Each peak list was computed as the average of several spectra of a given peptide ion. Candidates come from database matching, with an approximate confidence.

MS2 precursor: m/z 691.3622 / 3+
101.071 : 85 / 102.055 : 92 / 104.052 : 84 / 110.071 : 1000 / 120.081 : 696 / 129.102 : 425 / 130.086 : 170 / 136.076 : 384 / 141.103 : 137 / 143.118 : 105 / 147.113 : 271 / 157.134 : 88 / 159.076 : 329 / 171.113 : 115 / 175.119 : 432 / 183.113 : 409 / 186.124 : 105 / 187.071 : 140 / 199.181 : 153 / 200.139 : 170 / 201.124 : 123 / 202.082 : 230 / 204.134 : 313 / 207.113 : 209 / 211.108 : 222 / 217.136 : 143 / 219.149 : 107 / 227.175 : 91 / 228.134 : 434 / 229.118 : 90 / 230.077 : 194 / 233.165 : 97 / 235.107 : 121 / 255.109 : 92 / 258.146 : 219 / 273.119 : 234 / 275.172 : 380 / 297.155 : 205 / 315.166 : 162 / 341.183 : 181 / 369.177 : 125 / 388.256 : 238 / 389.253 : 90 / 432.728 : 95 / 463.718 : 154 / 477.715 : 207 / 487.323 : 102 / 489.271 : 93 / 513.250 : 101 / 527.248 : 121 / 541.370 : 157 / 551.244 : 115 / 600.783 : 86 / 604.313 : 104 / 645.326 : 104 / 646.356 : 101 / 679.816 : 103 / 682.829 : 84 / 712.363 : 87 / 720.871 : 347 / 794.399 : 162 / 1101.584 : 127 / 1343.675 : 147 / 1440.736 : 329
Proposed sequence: LNSAVFPGGQGGPLMHVIAGK and a sodium ion in place of a proton (+21.982 Da), position not fixed by the fragments, strong
Peak annotations:
101.071 : 85 Imm-Q / 102.055 : 92 ? / 104.052 : 84 Imm-M / 110.071 : 1000 Imm-H / 120.081 : 696 Imm-F / 129.102 : 425 ? / 130.086 : 170 ? / 136.076 : 384 ? / 141.103 : 137 ? / 143.118 : 105 ? / 147.113 : 271 ? / 157.134 : 88 ? / 159.076 : 329 ? / 171.113 : 115 ? / 175.119 : 432 ? / 183.113 : 409 ? / 186.124 : 105 ? / 187.071 : 140 ? / 199.181 : 153 ? / 200.139 : 170 a2 / 201.124 : 123 ? / 202.082 : 230 ? / 204.134 : 313 ? / 207.113 : 209 ? / 211.108 : 222 b2-17 / 217.136 : 143 ? / 219.149 : 107 ? / 227.175 : 91 ? / 228.134 : 434 b2 / 229.118 : 90 ? / 230.077 : 194 ? / 233.165 : 97 ? / 235.107 : 121 ? / 255.109 : 92 int NSA-18 / 258.146 : 219 int SAV / 273.119 : 234 int NSA / 275.172 : 380 ? / 297.155 : 205 y3 / 315.166 : 162 b3 / 341.183 : 181 ? / 369.177 : 125 b4-17 / 388.256 : 238 ? / 389.253 : 90 ? / 432.728 : 95 ? / 463.718 : 154 ? / 477.715 : 207 ? / 487.323 : 102 ? / 489.271 : 93 ? / 513.250 : 101 ? / 527.248 : 121 ? / 541.370 : 157 ? / 551.244 : 115 ? / 600.783 : 86 ? / 604.313 : 104 ? / 645.326 : 104 ? / 646.356 : 101 y6 / 679.816 : 103 ? / 682.829 : 84 ? / 712.363 : 87 b7-17 / 720.871 : 347 y15^2 / 794.399 : 162 y16^2 / 1101.584 : 127 y11 / 1343.675 : 147 y14 / 1440.736 : 329 y15

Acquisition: The sample was taken from Escherichia coli. Frag. method: HCD.